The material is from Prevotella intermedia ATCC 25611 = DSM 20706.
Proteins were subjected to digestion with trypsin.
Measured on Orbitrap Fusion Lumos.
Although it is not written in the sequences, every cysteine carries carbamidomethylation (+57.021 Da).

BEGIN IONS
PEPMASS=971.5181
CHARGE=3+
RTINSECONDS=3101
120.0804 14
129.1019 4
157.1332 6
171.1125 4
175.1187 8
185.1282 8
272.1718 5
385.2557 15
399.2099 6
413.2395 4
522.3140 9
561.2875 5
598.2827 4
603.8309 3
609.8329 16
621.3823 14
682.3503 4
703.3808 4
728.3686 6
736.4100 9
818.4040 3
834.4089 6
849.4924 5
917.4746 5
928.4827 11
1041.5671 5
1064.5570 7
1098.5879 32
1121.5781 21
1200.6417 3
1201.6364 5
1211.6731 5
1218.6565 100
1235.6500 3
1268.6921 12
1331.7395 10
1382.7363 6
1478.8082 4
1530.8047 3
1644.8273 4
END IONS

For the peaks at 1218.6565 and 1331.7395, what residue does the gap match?
gap=113.0830; residue=leucine or isoleucine (L/I); residue mass=113.0841

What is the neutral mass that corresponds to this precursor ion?
The neutral mass is 2911.532 Da, from (m/z − 1.00728) × 3.

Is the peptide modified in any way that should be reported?
Yes, this peptide has oxidation on M5.

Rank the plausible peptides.
1. TKGGM(+15.99)IVDVFGIEAFLPGSQIDVHPIR - near certain, 99%

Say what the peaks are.
120.08 (Imm-F), 171.11 (internal GI), 175.12 (y1), 385.26 (y3), 522.31 (y4), 561.29 (b11^2), 598.28 (internal PGSQID), 609.83 (y11^2), 621.38 (y5), 682.35 (b13^2), 703.38 (b7), 736.41 (y6), 818.40 (b8), 849.49 (y7), 917.47 (b9), 1200.64 (y11-H2O), 1201.64 (y11-NH3), 1218.66 (y11), 1331.74 (y12), 1478.81 (y13)

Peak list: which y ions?
y1, y3, y4, y5, y6, y7, y11, y12 and y13.

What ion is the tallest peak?
m/z 1218.6565, ion y11, the last 11 residues (PGSQIDVHPIR), charge 1+.

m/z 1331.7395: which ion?
The ion y12 accounts for m/z 1331.7395: the last 12 residues (LPGSQIDVHPIR), charge 1+.